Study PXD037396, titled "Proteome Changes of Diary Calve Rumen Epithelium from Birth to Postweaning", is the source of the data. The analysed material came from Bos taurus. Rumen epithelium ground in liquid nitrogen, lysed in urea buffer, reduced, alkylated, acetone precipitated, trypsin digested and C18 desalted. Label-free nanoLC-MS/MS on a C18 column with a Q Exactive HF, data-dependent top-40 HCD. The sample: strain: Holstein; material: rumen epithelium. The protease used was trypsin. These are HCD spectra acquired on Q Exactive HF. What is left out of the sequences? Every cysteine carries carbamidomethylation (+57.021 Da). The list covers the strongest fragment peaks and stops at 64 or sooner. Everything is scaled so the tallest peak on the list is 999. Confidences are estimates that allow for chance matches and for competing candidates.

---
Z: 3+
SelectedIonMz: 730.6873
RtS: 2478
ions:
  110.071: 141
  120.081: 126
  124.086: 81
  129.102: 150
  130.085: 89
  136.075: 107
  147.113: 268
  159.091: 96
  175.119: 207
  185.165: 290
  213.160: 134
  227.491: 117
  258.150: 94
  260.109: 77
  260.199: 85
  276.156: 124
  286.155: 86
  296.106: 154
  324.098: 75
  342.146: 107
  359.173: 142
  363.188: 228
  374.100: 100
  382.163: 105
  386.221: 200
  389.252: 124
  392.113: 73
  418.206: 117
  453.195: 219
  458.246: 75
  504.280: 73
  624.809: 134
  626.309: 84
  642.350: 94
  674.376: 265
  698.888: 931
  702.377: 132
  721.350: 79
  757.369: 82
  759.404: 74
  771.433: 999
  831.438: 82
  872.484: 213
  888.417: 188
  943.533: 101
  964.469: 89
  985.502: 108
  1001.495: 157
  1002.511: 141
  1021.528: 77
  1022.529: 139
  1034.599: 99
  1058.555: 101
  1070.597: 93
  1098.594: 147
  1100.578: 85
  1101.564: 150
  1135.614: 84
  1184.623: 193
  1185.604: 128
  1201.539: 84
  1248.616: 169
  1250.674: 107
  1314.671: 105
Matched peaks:
* 175.119 = y1
* 260.109 = b2
* 342.146 = b3-NH3
* 359.173 = b3
* 374.100 = int(EM[+15.9949]D-H2O)
* 386.221 = y7^2
* 389.252 = y3
* 392.113 = int(EM[+15.9949]D)
* 504.280 = y4
* 626.309 = b6-NH3
* 674.376 = y6
* 757.369 = b7
* 771.433 = y7
* 872.484 = y8
* 943.533 = y9
* 1058.555 = y10
Suggested sequence: QMVGQVNVEM[+15.9949]DATPGIDLTR (near certain)
Modifications: oxidation on M10
Elemental formula: C90H152N26O33S2
Precursor error: -2.5 ppm
Bonds covered: 11 of 19
Species: Bos taurus
Neutral mass: 2189.040 Da
Order not shown by the fragments: Q1-M2, G4-N7, V8-M10, G15-I16, L18-T19